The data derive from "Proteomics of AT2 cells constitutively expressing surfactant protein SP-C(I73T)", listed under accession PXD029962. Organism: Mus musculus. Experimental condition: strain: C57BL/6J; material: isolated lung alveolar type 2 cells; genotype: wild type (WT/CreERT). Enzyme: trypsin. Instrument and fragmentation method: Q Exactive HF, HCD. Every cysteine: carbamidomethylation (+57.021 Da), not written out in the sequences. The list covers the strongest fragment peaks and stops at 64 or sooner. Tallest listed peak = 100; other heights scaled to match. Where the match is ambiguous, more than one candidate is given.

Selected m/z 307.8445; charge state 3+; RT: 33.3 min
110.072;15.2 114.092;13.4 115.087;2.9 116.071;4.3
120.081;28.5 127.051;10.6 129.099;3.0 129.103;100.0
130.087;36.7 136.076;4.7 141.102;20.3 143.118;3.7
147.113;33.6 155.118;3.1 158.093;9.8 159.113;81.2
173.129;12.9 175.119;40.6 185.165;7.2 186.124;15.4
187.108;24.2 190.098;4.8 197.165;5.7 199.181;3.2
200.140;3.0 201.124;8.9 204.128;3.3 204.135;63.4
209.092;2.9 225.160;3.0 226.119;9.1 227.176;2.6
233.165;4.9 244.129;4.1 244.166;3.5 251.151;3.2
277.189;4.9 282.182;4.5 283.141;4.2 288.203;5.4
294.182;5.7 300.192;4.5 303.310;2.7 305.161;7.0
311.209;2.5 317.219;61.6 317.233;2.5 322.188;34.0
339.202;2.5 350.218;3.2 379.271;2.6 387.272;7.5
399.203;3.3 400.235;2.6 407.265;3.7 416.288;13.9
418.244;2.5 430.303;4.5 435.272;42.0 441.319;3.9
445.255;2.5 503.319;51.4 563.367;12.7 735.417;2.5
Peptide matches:
- SVGDKIFR | 0.99
Modified residues: none | Calculated monoisotopic mass: 920.5080 Da | Precursor error: +4.0 ppm | Intensity explained: 33% | Bonds covered: 6 of 7 | Source protein: Pulmonary surfactant-associated protein D (Sftpd, P50404) | Protein's organism: Mus musculus | Neutral mass: 920.512 Da
Peaks accounted for: Imm-F (120.081), y1-NH3 (158.093), a2 (159.113), y1 (175.119), b2 (187.108), b3-H2O (226.119), b3 (244.129), y2-NH3 (305.161), y2 (322.188), y3-NH3 (418.244), y3 (435.272), y4 (563.367), y6 (735.417)